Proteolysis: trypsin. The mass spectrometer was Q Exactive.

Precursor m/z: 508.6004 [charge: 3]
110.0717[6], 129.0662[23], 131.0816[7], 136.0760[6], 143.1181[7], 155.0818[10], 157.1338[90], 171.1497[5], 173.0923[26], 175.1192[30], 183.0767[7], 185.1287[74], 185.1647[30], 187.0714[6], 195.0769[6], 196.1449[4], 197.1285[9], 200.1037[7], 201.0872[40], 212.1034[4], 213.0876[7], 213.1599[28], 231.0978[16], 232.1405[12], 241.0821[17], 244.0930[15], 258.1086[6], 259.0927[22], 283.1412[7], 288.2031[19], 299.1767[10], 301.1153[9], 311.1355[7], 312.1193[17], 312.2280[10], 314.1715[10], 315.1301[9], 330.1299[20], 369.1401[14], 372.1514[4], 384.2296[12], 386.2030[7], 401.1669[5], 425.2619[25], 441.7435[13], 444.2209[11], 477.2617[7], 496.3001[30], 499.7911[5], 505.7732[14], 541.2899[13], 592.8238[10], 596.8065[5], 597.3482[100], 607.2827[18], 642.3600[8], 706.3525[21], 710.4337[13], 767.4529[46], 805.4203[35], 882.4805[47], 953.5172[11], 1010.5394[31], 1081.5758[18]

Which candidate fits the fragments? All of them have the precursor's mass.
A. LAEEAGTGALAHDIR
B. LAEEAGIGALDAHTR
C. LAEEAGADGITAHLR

Option C, LAEEAGADGITAHLR.

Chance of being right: 99%
Fragment assignments: y5 = 597.3482, a2 = 157.1338, b2 = 185.1287, y8 = 882.4805, y7 = 767.4529, internal AE = 201.0872, y10 = 1010.5394, y4 = 496.3001, y1 = 175.1192, internal TA = 173.0923, y3 = 425.2619, internal AG = 129.0662, internal EE = 259.0927, internal AEE = 330.1299, y2 = 288.2031, y11 = 1081.5758, internal AEE-H2O = 312.1193, internal EE-H2O = 241.0821, internal EE-CO = 231.0978, internal GAD = 244.0930, y10^2+ = 505.7732, y6 = 710.4337, y8^2+ = 441.7435, y11^2+ = 541.2899, y7^2+ = 384.2296, y9 = 953.5172, b3 = 314.1715, internal TA-H2O = 155.0818, y5^2+ = 299.1767, internal GADG = 301.1153, internal AGAD = 315.1301, y9^2+ = 477.2617, internal AGA = 200.1037, internal AE-H2O = 183.0767, internal EAG = 258.1086, internal AD = 187.0714, Imm-H = 110.0717, y12-H2O^2+ = 596.8065, internal AEEA = 401.1669
Probable co-eluting peptide: VIVVYPDGR [z=2] - b2 = 213.1599, y2 = 232.1405, b3 = 312.2280, y4 = 444.2209, y5 = 607.2827, y6 = 706.3525, y7 = 805.4203